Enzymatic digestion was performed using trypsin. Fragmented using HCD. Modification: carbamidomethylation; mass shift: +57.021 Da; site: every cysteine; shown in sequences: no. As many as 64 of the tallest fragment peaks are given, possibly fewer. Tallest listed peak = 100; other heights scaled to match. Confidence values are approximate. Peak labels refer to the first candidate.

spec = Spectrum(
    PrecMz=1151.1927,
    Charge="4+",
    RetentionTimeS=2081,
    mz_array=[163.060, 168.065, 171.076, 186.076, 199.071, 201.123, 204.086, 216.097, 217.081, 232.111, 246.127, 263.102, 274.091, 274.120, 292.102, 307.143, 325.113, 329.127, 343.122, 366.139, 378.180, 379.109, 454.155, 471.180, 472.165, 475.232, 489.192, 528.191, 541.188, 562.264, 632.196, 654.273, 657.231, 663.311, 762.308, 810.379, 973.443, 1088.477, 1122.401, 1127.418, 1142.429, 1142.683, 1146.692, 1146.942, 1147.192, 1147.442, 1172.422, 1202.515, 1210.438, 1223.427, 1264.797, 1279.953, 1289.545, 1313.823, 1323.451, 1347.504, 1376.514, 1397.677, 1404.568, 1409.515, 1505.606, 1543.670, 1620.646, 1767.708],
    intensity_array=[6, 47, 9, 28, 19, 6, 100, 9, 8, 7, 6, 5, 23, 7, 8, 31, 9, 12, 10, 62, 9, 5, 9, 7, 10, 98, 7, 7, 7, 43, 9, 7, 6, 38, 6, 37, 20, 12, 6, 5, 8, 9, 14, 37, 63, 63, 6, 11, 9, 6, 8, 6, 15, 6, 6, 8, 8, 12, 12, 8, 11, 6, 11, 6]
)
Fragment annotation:
- y2 +CK, 307.143
- y3 +A, 378.180
- y4 +P, 475.232
- y5 +S, 562.264
- y6 +T, 663.311
- y7 +F, 810.379
- y8 +Y, 973.443
- y9 +D, 1088.477
- y10 +N, 1202.515
- y11 +S, 1289.545
- y12 +D, 1404.568
- y13 +T, 1505.606
- y14 +D, 1620.646
- y15 +F, 1767.708
- b2 +QS, 216.097
- b5 +GSE, 489.192
- b7 +CI, 762.308
- b31^3+, 1210.438
- b32^3+ +Y, 1264.797
- b33^3+ +F, 1313.823
- b34^3+ +T, 1347.504
- b35^3+ +S, 1376.514
- b2-NH3, 199.071
- b4-NH3, 343.122
- b5-H2O, 471.180
- b5-NH3, 472.165
- b6-NH3, 632.196
- b10-H2O, 1122.401
- b21-NH3^2+, 1223.427
- b22-NH3^2+, 1279.953
- b24-NH3^2+, 1409.515
- prec-H2O^4+, 1146.692
- prec-NH3^4+, 1146.942
- internal SE, 217.081
- internal CI-CO, 246.127
- internal FD, 263.102
- internal CI, 274.120
- internal PAC, 329.127
- internal CMS, 379.109
- prec-NH3^4+ 13C, 1147.192
- prec-NH3^4+ 13C2, 1147.442
Top candidate: QSGSECICMSPEEDCSHHSEDLCVFDTDSNDYFTSPACK
Probability correct: 90%
Modified residues: only the fixed ones; Chemical formula: C185H273N51O75S6; Calculated monoisotopic mass: 4600.7440 Da; Precursor error: -0.5 ppm; Neutral mass: 4600.742 Da; Order not shown by the fragments: Q1-S2, G3-E5, C6-I7, C8-V24, C38-K39